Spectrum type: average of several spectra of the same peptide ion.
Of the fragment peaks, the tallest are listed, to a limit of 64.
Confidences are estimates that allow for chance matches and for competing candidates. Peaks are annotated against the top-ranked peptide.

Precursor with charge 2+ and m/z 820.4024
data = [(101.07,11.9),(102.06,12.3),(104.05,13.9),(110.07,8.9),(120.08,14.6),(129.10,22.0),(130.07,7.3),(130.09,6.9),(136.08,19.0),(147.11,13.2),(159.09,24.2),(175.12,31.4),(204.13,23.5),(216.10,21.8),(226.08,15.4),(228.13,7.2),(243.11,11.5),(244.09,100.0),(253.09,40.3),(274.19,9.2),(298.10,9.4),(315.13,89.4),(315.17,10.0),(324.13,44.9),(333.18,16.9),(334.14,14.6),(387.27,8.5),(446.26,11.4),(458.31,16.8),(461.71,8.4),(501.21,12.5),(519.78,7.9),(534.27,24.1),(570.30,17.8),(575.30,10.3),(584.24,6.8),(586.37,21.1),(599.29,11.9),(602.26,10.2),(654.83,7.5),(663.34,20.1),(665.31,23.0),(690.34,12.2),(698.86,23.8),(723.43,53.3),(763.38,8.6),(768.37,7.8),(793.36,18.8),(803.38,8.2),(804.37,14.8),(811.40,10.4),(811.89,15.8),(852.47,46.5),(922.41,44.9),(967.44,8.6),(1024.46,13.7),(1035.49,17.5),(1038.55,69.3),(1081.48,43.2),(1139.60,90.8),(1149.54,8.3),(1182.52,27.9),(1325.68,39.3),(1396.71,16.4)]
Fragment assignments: [(101.07, "imm Q"), (102.06, "imm E"), (110.07, "imm H"), (159.09, "imm W"), (175.12, "y1"), (216.10, "a2"), (226.08, "b2-H2O"), (244.09, "b2"), (274.19, "y2"), (298.10, "b3-NH3"), (315.13, "b3"), (387.27, "y3"), (458.31, "y4"), (501.21, "b4"), (519.78, "y8++"), (570.30, "y9++"), (584.24, "b5-H2O"), (586.37, "y5"), (602.26, "b5"), (654.83, "y10-NH3++"), (663.34, "y10++"), (698.86, "y11++"), (723.43, "y6"), (763.38, "y12++"), (811.40, "prec-H2O++"), (811.89, "prec-NH3++"), (852.47, "y7"), (1038.55, "y8"), (1139.60, "y9"), (1325.68, "y10"), (1396.71, "y11")]
Possible identities:
1) NEAWTWEHQALVR (prob. 0.99)
Modifications: none
Molecular formula: C74H106N22O21
Calculated mass: 1638.7903 Da
Cleavages seen: 12 of 12
Species: Escherichia coli
Order not fixed by the main ion series: none

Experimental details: Species sampled: Escherichia coli. Fragmentation = HCD.